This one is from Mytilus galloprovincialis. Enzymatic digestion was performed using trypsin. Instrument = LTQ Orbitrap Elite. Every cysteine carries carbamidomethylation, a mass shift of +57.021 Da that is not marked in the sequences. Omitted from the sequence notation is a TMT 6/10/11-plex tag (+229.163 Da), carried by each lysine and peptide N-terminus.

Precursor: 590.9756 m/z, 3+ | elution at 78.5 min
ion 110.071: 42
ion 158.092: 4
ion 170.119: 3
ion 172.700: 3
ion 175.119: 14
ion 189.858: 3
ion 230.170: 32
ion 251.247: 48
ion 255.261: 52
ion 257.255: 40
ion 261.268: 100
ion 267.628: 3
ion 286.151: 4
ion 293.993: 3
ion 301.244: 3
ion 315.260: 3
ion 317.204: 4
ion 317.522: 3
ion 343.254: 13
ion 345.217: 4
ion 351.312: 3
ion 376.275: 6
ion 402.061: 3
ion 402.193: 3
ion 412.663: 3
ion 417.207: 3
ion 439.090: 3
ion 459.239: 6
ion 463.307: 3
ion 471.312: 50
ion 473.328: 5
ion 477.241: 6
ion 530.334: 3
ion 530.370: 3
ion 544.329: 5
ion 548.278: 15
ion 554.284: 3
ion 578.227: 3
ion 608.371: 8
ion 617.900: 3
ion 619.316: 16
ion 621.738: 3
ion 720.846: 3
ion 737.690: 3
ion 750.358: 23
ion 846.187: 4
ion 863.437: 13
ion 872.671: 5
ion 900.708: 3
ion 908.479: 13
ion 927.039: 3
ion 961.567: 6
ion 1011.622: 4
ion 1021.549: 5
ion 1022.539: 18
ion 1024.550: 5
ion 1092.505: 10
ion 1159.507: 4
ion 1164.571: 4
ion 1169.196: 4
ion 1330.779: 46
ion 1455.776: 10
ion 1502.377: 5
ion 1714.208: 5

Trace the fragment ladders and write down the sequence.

The precursor at m/z 590.9756, charge 3+, has a neutral mass of 1769.905 Da.

From the C-terminus, the y series, with water plus one proton (19.018) as its origin:
y1 175.119: +156.101 = R
y? 477.241: +302.122 = residues left unassigned
y? 548.278: +71.037 = A
y? 619.316: +71.038 = A
y? 750.358: +131.042 = M
y? 863.437: +113.079 = L/I
y? 1092.505: +229.068 = possibly D + N
MH+ exceeds the last y ion by 678.41, corresponding to residues left unassigned

b series, read from the N-terminus, starting from a proton (1.007):
b1 343.254: +342.247 = L/I with the terminal +229.16
b2 471.312: +128.058 = Q
b3 608.371: +137.059 = H
b? 908.479: +300.108 = possibly H + Y, or N + W

The complement of y 1092.505 lies 71.04 from b 608.371: A

That gives LQHA[229.068]LMAA[302.122]R; these steps do not settle the rest. L stands for leucine or isoleucine, which have the same mass.

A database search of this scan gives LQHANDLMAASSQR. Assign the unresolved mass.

- ND: calculated 229.070, observed 229.068
- SSQ: calculated 302.123, observed 302.122
The whole peptide comes to 1769.905 Da, against 1769.905 measured.

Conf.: almost certain
Fragment annotation:
175.119,y1 +R
477.241,y4 +SSQ
548.278,y5 +A
619.316,y6 +A
750.358,y7 +M
863.437,y8 +L
1092.505,y10 +ND
343.254,b1 +L
471.312,b2 +Q
608.371,b3 +H
908.479,b6 +AND
158.092,y1-NH3
286.151,y2-NH3
315.260,a1
110.071,imm. H
230.170,whole tag